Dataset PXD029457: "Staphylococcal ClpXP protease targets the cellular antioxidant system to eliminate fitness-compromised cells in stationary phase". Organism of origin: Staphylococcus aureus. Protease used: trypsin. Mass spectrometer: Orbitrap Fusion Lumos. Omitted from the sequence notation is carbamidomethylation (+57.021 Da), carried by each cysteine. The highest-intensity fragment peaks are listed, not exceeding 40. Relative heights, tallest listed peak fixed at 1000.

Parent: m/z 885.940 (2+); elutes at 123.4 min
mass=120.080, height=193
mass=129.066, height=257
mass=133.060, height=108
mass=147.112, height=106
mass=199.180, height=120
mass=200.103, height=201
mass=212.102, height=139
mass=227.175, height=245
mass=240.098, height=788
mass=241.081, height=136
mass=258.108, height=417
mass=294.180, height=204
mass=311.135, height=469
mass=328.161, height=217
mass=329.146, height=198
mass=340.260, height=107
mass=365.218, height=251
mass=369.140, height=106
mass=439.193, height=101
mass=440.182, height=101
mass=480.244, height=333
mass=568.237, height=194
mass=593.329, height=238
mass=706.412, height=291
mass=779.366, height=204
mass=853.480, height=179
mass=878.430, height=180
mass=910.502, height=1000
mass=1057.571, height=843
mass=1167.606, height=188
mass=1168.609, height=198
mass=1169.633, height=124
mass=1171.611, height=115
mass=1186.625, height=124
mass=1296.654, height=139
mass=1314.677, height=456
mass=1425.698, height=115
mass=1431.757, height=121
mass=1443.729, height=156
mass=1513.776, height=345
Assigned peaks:
mz,ion
147.112,y1+
294.180,y2+
365.218,y3+
480.244,y4+
593.329,y5+
706.412,y6+
853.480,y7+
910.502,y8+
1057.571,y9+
1314.677,y11+
1513.776,y13+
258.108,b2+
329.146,b3+
1168.609,y10-NH3+
1296.654,y11-H2O+
1425.698,y12-NH3+
240.098,b2-H2O+
241.081,b2-NH3+
311.135,b3-H2O+
439.193,b4-H2O+
568.237,b5-H2O+
199.180,int(LL-CO)
200.103,int(QA)
227.175,int(LL)
328.161,int(QAQ)
120.080,immonium F
Top candidate: EQAQEQFGFLLDAFK (99%)
Molecular formula: C82H119N19O25
Backbone bonds with an ion: 12 of 14
Protein match: Aspartate--tRNA ligase (aspS, P67014)
Residues: 511-525
Organism: Staphylococcus aureus
Observed mass: 1769.865 Da